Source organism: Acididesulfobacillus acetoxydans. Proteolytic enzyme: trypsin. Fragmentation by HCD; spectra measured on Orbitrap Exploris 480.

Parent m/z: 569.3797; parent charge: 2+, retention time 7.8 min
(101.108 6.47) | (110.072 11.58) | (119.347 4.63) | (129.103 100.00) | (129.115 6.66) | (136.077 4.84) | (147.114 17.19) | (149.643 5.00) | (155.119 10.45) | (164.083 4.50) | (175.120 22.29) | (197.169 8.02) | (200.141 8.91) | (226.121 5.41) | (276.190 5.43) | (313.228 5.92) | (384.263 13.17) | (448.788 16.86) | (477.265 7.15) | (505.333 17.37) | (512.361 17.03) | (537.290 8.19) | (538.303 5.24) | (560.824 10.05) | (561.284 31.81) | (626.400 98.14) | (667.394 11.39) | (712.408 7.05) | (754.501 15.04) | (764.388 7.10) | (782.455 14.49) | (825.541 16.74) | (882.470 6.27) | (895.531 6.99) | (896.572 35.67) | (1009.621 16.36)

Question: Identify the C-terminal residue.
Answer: It is arginine (R).

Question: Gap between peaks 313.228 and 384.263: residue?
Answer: The separation is 71.035, consistent with alanine (A) at residue mass 71.037.

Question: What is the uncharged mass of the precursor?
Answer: It comes to 1136.745 Da, via (m/z − 1.00728) × 2.

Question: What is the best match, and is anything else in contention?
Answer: KLAAKPAVALR, 0.99

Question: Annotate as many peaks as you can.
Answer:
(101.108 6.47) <a1+> | (110.072 11.58) <?> | (119.347 4.63) <?> | (129.103 100.00) <?> | (129.115 6.66) <immonium R> | (136.077 4.84) <?> | (147.114 17.19) <?> | (149.643 5.00) <?> | (155.119 10.45) <?> | (164.083 4.50) <?> | (175.120 22.29) <y1+> | (197.169 8.02) <?> | (200.141 8.91) <int AK> | (226.121 5.41) <?> | (276.190 5.43) <?> | (313.228 5.92) <b3+> | (384.263 13.17) <b4+> | (448.788 16.86) <y9++> | (477.265 7.15) <?> | (505.333 17.37) <y10++> | (512.361 17.03) <b5+> | (537.290 8.19) <?> | (538.303 5.24) <?> | (560.824 10.05) <?> | (561.284 31.81) <?> | (626.400 98.14) <y6+> | (667.394 11.39) <?> | (712.408 7.05) <?> | (754.501 15.04) <y7+> | (764.388 7.10) <?> | (782.455 14.49) <?> | (825.541 16.74) <y8+> | (882.470 6.27) <?> | (895.531 6.99) <?> | (896.572 35.67) <y9+> | (1009.621 16.36) <?>

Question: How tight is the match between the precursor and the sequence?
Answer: +4.8 ppm, based on a calculated m/z of 569.3770.

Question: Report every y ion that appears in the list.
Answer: y1, y6, y7, y8, y9 and y10.

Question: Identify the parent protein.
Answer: short-chain-enoyl-CoA hydratase (DEACI_1774, A0A8S0WXR9), residues 197 to 207.

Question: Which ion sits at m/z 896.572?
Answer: The ion observed at m/z 896.572 is y9+. It represents the last 9 residues (AAKPAVALR), charge 1+.